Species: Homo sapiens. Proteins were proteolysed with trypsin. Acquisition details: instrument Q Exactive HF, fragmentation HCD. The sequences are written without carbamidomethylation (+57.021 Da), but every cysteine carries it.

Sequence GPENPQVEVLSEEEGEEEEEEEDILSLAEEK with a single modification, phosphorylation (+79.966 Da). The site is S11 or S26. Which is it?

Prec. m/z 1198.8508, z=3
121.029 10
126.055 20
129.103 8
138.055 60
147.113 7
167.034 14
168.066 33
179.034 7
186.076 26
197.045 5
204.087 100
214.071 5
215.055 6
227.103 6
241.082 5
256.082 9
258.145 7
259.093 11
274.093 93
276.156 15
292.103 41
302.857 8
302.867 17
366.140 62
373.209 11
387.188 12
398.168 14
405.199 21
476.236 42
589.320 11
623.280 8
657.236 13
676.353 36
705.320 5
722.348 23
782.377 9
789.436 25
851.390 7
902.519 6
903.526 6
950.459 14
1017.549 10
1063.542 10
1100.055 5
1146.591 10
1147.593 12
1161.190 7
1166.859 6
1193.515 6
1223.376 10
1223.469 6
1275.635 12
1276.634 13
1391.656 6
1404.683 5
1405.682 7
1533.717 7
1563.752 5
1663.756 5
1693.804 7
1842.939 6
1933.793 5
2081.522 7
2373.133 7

The modification is assigned to S11: GPENPQVEVLS[+79.9663]EEEGEEEEEEEDILSLAEEK. The site that agrees with y6+ at 676.353, y7+ at 789.436 and y11+ at 1275.635 is S11 and not S26.

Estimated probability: 0.99
Labelled peaks: y4+ 476.236, y6+ 676.353, y7+ 789.436, b7+ 722.348, y3+ 405.199, y2+ 276.156, b9+ 950.459, b4+ 398.168, y11+ M+1 1276.634, y11+ 1275.635, y10+ M+1 1147.593, y3-H2O+ 387.188, y5+ 589.320, y10+ 1146.591, y9+ 1017.549, b10+ 1063.542, b6+ 623.280, y1-H2O+ 129.103, y12+ M+1 1405.682, y2-H2O+ 258.145, b8+ 851.390, y1+ 147.113, y13+ 1533.717, y8+ M+1 903.526, y8+ 902.519, b7-NH3+ 705.320, y12+ 1404.683